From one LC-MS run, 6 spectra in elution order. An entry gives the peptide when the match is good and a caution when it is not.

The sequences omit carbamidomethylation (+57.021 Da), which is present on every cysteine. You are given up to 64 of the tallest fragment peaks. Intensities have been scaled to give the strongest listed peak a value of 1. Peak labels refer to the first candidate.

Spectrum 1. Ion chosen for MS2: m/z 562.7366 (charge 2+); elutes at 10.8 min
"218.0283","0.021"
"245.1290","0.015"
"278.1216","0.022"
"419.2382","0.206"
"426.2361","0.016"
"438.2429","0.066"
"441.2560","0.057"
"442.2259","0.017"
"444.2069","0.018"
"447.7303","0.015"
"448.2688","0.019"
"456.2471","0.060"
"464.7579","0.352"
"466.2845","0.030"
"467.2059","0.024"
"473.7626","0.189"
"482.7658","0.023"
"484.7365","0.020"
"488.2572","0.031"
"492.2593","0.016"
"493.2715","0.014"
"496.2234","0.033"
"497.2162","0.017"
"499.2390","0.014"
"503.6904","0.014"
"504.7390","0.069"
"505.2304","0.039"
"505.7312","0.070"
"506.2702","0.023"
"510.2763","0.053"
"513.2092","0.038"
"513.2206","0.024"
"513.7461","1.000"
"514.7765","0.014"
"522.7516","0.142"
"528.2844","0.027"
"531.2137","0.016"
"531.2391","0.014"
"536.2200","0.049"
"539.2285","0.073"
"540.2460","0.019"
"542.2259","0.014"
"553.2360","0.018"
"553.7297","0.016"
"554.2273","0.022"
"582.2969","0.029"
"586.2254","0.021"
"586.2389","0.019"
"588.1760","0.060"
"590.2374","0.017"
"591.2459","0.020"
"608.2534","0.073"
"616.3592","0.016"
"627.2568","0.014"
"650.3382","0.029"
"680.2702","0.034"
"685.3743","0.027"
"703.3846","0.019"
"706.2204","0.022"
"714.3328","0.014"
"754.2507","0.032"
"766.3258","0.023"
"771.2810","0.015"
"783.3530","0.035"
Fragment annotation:
* 419.2382 = y3
* 586.2389 = y4
* 714.3328 = y5
* 539.2285 = b4
* 706.2204 = b5
* 488.2572 = y4-H3PO4
* 616.3592 = y5-H3PO4
* 703.3846 = y6-H3PO4
* 783.3530 = y6-H2O
* 441.2560 = b4-H3PO4
* 608.2534 = b5-H3PO4
* 513.7461 = precursor-H3PO4²⁺
* 553.7297 = precursor-H2O²⁺
* 554.2273 = precursor-NH3²⁺
* 245.1290 = int. PF
Candidates:
1) S(ph)RSKS(ph)PFR, 0.85
2) SRS(ph)KS(ph)PFR, 0.15
Same sequence; the site is what is uncertain.
Error: +0.9 ppm; Explained intensity: 45%; Backbone bonds with an ion: 3 of 7

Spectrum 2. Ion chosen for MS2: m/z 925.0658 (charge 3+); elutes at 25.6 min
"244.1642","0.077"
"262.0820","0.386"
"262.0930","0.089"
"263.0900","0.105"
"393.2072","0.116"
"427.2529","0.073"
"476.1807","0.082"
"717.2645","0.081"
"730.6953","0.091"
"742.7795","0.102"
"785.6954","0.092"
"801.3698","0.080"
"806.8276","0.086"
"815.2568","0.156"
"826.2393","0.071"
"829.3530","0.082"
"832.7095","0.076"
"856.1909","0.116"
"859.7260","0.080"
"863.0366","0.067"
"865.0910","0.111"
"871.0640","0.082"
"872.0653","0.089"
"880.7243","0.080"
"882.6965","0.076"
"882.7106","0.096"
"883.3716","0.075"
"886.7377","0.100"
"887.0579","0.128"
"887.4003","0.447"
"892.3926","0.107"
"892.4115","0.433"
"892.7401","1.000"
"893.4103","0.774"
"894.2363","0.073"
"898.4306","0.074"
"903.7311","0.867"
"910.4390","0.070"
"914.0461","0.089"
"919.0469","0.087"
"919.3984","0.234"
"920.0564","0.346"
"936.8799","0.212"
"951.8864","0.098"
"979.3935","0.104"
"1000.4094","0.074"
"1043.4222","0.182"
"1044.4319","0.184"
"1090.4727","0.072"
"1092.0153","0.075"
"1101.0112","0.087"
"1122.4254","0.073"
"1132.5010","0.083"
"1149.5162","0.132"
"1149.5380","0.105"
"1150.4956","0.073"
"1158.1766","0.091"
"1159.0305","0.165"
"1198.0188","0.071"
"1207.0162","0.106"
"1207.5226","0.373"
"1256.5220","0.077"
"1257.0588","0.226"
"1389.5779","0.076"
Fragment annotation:
* 1043.4222 = y17²⁺
* 1149.5162 = y19²⁺
* 1207.0162 = y20²⁺
* 262.0820 = b2
* 476.1807 = b4
* 801.3698 = b14²⁺
* 1198.0188 = y20-H2O²⁺
* 893.4103 = b16-H3PO4²⁺
* 892.4115 = precursor-H3PO4³⁺
* 903.7311 = precursor-CH4SO³⁺
* 919.0469 = precursor-H2O³⁺
* 919.3984 = precursor-NH3³⁺
* 427.2529 = int. VDLV
* 892.7401 = precursor-H3PO4³⁺+i
Candidates:
1) NM(ox)VDLVNTHHLHSSS(ph)DDEDDRLK, 0.40
2) NM(ox)VDLVNTHHLHS(ph)SSDDEDDRLK, 0.25
3) NM(ox)VDLVNTHHLHSS(ph)SDDEDDRLK, 0.15
4) NM(ox)VDLVNT(ph)HHLHSSSDDEDDRLK, 0.05
Same sequence; the site is what is uncertain.

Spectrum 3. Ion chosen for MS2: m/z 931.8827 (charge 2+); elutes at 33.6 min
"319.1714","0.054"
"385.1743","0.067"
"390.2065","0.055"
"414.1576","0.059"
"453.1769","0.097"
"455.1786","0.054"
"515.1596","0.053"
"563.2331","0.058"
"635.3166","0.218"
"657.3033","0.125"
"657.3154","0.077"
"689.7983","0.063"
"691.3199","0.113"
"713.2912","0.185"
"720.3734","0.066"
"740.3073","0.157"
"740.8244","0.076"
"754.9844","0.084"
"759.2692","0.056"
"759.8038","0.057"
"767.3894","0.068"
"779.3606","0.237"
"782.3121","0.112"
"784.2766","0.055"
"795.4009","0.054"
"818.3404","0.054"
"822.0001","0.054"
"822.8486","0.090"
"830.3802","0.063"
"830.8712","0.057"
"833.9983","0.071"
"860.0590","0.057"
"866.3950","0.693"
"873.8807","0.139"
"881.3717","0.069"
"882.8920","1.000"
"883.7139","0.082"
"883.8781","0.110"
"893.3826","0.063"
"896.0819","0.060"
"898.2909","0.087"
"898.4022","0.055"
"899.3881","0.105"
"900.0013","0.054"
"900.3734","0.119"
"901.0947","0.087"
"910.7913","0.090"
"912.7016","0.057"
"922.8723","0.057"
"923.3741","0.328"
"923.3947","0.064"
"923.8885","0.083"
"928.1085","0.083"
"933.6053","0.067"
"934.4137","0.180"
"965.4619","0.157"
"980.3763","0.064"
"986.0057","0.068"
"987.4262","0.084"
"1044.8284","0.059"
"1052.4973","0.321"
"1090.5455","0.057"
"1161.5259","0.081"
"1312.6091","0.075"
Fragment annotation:
* 319.1714 = y3
* 390.2065 = y4
* 779.3606 = y9
* 866.3950 = y10
* 965.4619 = y11
* 1052.4973 = y12
* 1312.6091 = y14
* 740.3073 = y15²⁺
* 898.2909 = b7
* 691.3199 = y15-H3PO4²⁺
* 453.1769 = b4-H3PO4
* 713.2912 = b6-H3PO4
* 899.3881 = b8-H3PO4
* 882.8920 = precursor-H3PO4²⁺
* 922.8723 = precursor-H2O²⁺
* 923.3741 = precursor-NH3²⁺
Candidates:
1) GYYS(ph)PYSVSGSGSTAGSR, 0.99
Error: -0.6 ppm; Explained intensity: 50%; Backbone bonds with an ion: 8 of 17

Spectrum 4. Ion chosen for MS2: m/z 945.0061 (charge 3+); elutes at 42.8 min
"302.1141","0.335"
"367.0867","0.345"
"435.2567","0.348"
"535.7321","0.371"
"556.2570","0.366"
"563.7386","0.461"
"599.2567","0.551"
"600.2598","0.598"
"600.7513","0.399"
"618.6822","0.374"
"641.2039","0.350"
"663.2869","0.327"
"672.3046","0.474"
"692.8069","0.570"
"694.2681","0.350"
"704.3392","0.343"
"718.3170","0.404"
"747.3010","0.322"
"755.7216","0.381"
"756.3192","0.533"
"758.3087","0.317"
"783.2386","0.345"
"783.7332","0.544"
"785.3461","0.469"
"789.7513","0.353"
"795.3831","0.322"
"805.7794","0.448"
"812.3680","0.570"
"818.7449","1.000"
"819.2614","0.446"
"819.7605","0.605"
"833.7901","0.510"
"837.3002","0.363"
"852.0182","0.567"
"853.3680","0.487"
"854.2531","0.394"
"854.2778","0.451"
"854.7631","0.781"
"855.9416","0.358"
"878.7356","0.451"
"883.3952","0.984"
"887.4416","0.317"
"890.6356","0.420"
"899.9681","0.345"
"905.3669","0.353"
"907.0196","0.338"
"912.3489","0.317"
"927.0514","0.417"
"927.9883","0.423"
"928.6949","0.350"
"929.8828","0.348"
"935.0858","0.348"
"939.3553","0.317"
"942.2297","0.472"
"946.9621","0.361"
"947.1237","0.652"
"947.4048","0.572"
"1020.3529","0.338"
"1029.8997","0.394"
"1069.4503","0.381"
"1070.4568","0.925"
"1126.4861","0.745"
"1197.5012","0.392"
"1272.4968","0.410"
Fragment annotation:
* 883.3952 = y7
* 1069.4503 = y9
* 1126.4861 = y10
* 563.7386 = y10²⁺
* 1197.5012 = y11
* 599.2567 = y11²⁺
* 663.2869 = y13²⁺
* 756.3192 = y15²⁺
* 747.3010 = y15-H2O²⁺
* 912.3489 = precursor-H3PO4³⁺
Candidates:
1) VQEAQDS(ph)DSDS(ph)EGGAAGGEADM(ox)DFLR, 0.35
2) VQEAQDSDS(ph)DS(ph)EGGAAGGEADM(ox)DFLR, 0.25
3) VQEAQDS(ph)DS(ph)DSEGGAAGGEADM(ox)DFLR, 0.25
Same sequence; the site is what is uncertain.

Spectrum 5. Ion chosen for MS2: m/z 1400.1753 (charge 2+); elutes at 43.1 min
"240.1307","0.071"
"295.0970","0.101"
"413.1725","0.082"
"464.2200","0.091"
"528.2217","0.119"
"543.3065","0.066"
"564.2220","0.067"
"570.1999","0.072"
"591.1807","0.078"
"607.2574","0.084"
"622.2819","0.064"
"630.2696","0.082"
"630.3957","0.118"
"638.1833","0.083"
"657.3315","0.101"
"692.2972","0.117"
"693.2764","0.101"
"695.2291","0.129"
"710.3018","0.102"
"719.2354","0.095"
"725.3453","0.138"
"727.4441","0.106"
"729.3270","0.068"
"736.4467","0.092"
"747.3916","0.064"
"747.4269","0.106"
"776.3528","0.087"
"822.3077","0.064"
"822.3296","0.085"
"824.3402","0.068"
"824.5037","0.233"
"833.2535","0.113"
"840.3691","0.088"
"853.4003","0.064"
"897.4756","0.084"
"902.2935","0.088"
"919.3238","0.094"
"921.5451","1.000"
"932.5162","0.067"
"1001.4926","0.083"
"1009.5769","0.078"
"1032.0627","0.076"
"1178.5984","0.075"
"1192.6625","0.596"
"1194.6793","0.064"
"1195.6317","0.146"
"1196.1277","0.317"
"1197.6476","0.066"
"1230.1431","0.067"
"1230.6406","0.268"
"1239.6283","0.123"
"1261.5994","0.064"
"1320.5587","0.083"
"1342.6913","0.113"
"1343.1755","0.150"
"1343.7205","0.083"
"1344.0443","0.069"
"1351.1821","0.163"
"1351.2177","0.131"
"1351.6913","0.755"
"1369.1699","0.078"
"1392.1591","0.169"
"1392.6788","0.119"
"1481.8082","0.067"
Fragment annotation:
* 630.3957 = y5
* 727.4441 = y6
* 824.5037 = y7
* 921.5451 = y8
* 1192.6625 = y11
* 1032.0627 = y20²⁺
* 1195.6317 = y23²⁺
* 1343.1755 = y25²⁺
* 1320.5587 = b12
* 1230.1431 = y24-H3PO4²⁺
* 591.1807 = b5-NH3
* 719.2354 = b6-H2O
* 710.3018 = b7-H3PO4
* 919.3238 = b8-H2O
* 1351.1821 = precursor-H3PO4²⁺
* 1196.1277 = y23²⁺+i
Candidates:
1) NQS(ph)PTEAEKPASSSLPSSPPPQLLTR, 0.90
Error: -4.5 ppm; Explained intensity: 40%; Backbone bonds with an ion: 9 of 25

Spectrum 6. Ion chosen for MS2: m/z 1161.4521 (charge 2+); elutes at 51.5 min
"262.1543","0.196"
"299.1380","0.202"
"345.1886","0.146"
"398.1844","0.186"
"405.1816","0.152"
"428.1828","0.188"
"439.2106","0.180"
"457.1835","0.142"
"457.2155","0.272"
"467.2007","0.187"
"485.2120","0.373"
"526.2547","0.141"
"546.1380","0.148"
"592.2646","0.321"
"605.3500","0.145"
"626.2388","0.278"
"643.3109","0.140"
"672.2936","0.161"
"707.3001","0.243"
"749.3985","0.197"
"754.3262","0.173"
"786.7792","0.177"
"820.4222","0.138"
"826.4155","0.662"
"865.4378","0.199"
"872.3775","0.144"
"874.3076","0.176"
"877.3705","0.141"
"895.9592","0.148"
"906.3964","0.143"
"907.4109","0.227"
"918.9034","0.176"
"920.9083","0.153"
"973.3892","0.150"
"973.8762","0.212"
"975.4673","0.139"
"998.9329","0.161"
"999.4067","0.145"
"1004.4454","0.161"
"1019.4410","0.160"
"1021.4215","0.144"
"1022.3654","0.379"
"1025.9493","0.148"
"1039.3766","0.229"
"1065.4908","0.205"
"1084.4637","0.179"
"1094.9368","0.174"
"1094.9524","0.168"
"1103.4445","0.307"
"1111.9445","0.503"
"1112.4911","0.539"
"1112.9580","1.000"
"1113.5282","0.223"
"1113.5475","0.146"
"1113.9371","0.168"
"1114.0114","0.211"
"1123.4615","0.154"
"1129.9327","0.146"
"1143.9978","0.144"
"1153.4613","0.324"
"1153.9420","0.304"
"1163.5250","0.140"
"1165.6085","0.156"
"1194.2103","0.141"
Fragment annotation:
* 262.1543 = y2
* 592.2646 = y6
* 299.1380 = b4
* 485.2120 = b5
* 467.2007 = b5-H2O
* 754.3262 = b7-H2O
* 1112.4911 = precursor-H3PO4²⁺
Candidates:
1) GPGSWWTSTESLCS(ph)NASGDSR, 0.25
2) GPGSWWTSTES(ph)LCSNASGDSR, 0.20
3) something unlisted, 0.55
Same sequence; the site is what is uncertain.

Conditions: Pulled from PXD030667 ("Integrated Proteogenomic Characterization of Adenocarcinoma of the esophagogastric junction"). Species: Homo sapiens. Proteins were cut into peptides with trypsin. Measured on autoflex.